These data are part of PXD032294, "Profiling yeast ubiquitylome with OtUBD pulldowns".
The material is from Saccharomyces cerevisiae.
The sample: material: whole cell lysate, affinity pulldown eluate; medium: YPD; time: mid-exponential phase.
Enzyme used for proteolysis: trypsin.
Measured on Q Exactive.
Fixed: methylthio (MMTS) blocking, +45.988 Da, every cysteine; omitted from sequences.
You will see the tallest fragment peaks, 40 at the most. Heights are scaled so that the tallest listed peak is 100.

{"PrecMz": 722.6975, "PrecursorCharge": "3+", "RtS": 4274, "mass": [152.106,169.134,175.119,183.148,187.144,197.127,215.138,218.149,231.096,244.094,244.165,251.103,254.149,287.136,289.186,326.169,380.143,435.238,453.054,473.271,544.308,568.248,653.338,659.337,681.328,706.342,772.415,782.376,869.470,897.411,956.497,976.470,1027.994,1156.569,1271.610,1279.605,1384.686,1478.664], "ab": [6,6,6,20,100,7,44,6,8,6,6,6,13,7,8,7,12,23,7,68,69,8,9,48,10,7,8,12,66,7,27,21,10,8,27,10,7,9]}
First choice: ITGQASSHLN(deam)AESPLDAPSAAK [98%]
Elemental formula: C91H148N26O35
Theoretical neutral mass: 2165.0600 Da
Species: Saccharomyces cerevisiae
Precursor neutral mass: 2165.071 Da
Residues the ladder does not order: I1-T2, G3-H8, A11-E12, P18-S19, A21-K22
Marked peaks:
ion	m/z
y2	218.149
y3	289.186
y5	473.271
y6	544.308
y7	659.337
y8	772.415
y9	869.470
y9^2	435.238
y10	956.497
y12	1156.569
y13	1271.610
y14	1384.686
y20^2	976.470
b2	215.138
b8	782.376
b2-H2O	197.127
b3-H2O	254.149
a2	187.144
a3	244.165
TGQ internal	287.136
PLD internal	326.169